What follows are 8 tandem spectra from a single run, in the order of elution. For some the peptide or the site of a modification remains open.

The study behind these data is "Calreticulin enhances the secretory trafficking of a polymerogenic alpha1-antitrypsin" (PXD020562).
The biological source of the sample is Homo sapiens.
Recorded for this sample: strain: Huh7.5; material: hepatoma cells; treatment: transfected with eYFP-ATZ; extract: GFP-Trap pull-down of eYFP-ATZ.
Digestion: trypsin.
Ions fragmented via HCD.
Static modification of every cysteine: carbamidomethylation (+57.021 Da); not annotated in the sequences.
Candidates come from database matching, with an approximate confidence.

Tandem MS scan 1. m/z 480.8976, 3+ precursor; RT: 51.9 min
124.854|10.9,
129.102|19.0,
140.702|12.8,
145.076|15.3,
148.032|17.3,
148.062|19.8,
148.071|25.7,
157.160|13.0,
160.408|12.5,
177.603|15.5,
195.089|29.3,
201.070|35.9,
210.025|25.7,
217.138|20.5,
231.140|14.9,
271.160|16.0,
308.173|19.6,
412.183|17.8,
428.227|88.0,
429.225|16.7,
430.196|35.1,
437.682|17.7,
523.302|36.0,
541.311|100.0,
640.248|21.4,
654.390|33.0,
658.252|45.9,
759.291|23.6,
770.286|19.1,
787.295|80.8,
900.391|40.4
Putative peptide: no peptide assigned

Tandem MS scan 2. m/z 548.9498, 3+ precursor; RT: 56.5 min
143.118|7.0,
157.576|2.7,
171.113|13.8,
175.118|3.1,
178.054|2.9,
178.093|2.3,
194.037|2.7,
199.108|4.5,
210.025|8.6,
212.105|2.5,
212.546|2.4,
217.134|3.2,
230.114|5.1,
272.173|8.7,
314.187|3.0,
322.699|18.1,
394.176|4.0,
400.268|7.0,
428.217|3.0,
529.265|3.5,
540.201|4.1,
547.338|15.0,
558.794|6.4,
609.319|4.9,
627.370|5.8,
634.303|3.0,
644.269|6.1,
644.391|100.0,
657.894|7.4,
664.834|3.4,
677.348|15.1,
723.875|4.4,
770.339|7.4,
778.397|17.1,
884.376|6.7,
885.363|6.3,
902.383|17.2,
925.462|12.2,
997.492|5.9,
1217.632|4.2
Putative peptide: TPTQTN[+0.9840]GSNVPFKPR
Match confidence: fairly high, 90%
Not ruled out: TPTQTNGSN[+0.9840]VPFKPR [very low, 10%]
The fragments leave the site open.
Ion assignments (best match): 644.391 = y(5), 322.699 = y(5)^2+, 902.383 = b(9), 547.338 = y(4), 171.113 = a(2), 272.173 = y(2), 770.339 = b(8)-H2O, 400.268 = y(3), 884.376 = b(9)-H2O, 558.794 = y(10)^2+, 885.363 = b(9)-NH3, 627.370 = y(5)-NH3, 230.114 = int(TQ), 609.319 = y(11)^2+, 199.108 = b(2), 723.875 = y(13)^2+, 1217.632 = y(11), 529.265 = b(5), 664.834 = y(12)-NH3^2+, 175.118 = y(1), 314.187 = y(5)-NH3^2+, 428.217 = b(4), 212.105 = int(TQ-H2O)

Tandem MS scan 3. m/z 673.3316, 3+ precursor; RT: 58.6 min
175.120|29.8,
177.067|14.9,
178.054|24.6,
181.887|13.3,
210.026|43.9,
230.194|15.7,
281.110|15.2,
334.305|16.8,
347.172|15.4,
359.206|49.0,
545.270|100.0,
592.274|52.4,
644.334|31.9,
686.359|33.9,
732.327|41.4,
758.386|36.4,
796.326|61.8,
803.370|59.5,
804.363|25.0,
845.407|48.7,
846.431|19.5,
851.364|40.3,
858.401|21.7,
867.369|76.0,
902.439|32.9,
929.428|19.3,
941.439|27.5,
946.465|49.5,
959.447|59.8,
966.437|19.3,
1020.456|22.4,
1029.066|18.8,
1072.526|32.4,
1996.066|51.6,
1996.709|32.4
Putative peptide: KGTENGVN[+0.9840]GTLTSNVADSPR
Match confidence: medium, 80%
Not ruled out: KGTEN[+0.9840]GVNGTLTSNVADSPR [very low, 15%]
The fragments leave the site open.
Ion assignments (best match): 545.270 = y(5), 959.447 = b(10), 946.465 = y(9), 359.206 = y(3), 845.407 = y(8), 758.386 = y(7), 686.359 = b(7), 1072.526 = b(11), 644.334 = y(6), 175.120 = y(1), 941.439 = b(10)-H2O, 858.401 = b(9), 929.428 = y(9)-NH3

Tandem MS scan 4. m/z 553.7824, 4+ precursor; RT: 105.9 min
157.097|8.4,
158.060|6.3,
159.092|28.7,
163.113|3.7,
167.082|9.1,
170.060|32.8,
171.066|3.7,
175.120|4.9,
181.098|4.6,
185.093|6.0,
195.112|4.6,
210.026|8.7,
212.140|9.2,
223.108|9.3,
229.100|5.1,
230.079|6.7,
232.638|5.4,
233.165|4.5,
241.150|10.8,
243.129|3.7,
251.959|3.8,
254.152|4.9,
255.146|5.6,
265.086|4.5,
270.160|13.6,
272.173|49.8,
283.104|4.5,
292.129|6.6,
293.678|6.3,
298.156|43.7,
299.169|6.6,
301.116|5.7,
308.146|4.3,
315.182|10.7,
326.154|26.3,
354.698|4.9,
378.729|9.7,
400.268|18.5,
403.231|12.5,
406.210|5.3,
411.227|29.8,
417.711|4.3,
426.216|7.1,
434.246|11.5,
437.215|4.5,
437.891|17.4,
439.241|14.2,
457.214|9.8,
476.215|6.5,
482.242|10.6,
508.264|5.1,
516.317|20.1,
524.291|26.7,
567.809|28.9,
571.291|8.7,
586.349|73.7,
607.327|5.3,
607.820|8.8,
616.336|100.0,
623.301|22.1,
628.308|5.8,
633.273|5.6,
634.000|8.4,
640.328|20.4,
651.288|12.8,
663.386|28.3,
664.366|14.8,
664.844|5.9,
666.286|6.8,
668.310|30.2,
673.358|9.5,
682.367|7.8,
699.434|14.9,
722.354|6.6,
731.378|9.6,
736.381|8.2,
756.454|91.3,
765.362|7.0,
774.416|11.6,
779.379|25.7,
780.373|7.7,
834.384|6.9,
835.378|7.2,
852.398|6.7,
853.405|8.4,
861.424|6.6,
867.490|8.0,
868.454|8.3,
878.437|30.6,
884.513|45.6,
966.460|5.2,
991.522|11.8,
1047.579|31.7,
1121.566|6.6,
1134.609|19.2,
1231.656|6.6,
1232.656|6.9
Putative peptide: WKPPM[+15.9949]IDN[-17.0265]PSYQGIWKPR
Match confidence: medium, 70%
Ion assignments: 616.336 = y(10)^2+, 756.454 = y(6), 586.349 = y(4), 272.173 = y(2), 884.513 = y(7), 298.156 = b(2)-NH3, 1047.579 = y(8), 411.227 = y(10)^3+, 567.809 = y(9)^2+, 159.092 = imm(W), 524.291 = y(8)^2+, 1134.609 = y(9), 400.268 = y(3), 699.434 = y(5), 434.246 = y(7)-NH3^2+, 315.182 = b(2), 378.729 = y(6)^2+, 167.082 = int(PS-H2O), 607.820 = y(10)-NH3^2+, 157.097 = int(PS-CO), 867.490 = y(7)-NH3, 1232.656 = y(10) iso1, 292.129 = int(YQ), 1231.656 = y(10), 722.354 = y(12)^2+, 476.215 = int(PSYQ), 293.678 = y(4)^2+, 185.093 = int(PS), 664.844 = y(11)^2+, 255.146 = b(4)^2+, 607.327 = y(10)-H2O^2+, 175.120 = y(1), 195.112 = int(PP)

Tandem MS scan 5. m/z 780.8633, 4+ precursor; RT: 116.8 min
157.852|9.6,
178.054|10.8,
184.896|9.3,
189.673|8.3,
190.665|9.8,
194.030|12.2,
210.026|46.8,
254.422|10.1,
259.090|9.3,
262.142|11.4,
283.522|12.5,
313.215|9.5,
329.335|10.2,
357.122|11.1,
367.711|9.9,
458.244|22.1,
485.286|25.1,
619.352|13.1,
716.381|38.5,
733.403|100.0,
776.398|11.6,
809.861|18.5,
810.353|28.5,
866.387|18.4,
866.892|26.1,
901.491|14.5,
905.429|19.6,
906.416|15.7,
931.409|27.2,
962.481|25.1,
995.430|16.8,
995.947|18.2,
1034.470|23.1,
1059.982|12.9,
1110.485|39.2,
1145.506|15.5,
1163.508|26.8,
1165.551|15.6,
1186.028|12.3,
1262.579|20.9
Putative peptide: not identified

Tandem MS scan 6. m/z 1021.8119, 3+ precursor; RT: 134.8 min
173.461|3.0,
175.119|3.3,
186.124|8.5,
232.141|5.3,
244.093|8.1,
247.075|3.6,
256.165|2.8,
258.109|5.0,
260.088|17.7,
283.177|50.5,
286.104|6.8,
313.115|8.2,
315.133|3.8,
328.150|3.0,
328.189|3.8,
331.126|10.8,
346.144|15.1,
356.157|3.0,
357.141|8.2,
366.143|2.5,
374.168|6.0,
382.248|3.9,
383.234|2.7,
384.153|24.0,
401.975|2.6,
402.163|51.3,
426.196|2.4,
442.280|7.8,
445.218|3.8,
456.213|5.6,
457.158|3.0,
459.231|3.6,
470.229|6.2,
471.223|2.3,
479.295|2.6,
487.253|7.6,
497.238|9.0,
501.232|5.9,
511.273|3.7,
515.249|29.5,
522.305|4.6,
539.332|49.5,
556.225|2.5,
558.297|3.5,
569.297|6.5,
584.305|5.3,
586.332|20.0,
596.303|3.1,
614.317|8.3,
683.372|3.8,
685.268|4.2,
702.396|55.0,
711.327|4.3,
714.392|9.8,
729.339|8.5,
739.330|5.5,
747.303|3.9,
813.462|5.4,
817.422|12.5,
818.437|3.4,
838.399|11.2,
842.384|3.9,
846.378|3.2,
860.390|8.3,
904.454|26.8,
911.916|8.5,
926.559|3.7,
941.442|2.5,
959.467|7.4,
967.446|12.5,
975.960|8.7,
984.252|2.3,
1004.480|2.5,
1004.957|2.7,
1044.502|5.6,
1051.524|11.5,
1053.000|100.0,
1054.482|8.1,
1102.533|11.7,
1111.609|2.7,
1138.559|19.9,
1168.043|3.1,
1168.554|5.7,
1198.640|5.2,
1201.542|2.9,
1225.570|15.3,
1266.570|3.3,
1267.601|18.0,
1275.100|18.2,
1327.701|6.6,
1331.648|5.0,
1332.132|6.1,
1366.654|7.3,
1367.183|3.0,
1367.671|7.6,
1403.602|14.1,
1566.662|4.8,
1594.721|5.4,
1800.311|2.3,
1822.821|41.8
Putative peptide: not identified

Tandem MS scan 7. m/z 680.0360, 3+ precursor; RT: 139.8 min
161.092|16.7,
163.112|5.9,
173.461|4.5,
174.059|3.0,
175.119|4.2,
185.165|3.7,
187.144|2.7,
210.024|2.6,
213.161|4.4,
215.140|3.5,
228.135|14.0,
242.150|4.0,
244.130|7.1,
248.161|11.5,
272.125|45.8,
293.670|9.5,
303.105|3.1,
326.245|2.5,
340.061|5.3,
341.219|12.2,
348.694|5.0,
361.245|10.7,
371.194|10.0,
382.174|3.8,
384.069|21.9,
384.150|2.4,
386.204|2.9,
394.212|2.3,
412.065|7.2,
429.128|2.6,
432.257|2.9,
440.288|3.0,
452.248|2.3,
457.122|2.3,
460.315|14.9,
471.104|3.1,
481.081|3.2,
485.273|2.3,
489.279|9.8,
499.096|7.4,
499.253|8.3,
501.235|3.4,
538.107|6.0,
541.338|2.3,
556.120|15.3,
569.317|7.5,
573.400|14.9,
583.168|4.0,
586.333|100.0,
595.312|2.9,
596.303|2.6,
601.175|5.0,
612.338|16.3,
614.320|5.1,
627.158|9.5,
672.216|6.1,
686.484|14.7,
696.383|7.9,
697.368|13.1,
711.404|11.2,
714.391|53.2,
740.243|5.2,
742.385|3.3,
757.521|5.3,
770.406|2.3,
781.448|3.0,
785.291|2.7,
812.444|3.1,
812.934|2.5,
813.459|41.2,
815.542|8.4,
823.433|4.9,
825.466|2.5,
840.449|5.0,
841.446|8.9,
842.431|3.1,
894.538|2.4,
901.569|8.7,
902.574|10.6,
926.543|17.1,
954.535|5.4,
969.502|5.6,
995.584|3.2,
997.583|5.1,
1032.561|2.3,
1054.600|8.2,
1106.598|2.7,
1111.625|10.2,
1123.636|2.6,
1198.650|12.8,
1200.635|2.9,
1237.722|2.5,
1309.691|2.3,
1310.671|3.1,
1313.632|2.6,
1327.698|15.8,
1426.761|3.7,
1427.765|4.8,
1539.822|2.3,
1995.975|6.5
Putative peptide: unknown

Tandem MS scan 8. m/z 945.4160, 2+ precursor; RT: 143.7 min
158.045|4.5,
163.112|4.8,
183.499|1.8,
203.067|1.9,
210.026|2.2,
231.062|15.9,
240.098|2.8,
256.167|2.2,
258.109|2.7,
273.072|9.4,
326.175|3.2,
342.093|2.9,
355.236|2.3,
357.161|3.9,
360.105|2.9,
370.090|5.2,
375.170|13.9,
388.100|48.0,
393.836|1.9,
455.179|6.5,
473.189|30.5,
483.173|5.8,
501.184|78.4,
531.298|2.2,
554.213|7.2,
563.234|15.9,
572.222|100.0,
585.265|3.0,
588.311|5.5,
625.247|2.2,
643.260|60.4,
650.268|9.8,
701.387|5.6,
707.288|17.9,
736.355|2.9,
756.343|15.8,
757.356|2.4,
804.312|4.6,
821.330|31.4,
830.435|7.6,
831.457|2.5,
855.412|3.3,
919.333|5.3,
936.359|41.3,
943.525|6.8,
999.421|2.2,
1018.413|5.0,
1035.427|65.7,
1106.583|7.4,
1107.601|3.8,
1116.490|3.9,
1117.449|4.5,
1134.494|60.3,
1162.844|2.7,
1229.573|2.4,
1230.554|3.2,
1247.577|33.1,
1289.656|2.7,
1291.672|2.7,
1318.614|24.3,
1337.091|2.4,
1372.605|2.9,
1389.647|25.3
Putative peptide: unassigned